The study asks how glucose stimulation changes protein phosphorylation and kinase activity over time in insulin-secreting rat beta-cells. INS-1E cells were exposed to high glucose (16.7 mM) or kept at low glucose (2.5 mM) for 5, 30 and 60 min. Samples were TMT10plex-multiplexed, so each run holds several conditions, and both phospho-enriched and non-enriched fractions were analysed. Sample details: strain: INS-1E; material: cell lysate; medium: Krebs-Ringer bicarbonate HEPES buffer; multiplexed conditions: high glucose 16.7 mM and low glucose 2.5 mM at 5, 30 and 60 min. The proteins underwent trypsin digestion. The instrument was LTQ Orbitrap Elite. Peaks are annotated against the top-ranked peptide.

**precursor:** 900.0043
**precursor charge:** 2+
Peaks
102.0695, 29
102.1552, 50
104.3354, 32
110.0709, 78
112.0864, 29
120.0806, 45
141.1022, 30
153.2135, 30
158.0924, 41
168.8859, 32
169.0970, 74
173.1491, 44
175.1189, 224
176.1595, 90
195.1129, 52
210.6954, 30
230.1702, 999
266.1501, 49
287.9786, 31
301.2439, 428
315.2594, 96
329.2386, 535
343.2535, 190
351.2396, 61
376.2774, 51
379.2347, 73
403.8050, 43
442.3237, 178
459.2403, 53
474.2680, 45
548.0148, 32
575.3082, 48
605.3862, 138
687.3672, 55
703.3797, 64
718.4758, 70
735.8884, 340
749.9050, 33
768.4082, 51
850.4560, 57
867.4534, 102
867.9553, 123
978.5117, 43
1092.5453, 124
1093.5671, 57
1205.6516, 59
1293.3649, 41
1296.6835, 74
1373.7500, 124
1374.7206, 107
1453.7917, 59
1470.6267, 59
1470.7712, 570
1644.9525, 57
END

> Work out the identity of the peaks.
- tag ion, 230.1702
- y13, 1470.7712
- b1, 329.2386
- a1, 301.2439
- y13 2+, 735.8884
- y1, 175.1189
- y9, 1092.5453
- internal PA, 169.0970
- internal PPAI, 379.2347
- y6, 703.3797
- y7, 850.4560
- y12 2+, 687.3672
- internal PP, 195.1129
- internal PPA, 266.1501
- y4, 474.2680
- imm(F), 120.0806
- y8, 978.5117
- y1-NH3, 158.0924
- internal PA-CO, 141.1022
- imm(R-NH3), 112.0864

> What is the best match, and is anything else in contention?
[TMT6plex]-VPPAINQFTQALDR - 99%

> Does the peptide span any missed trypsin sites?
Missed cleavages: none.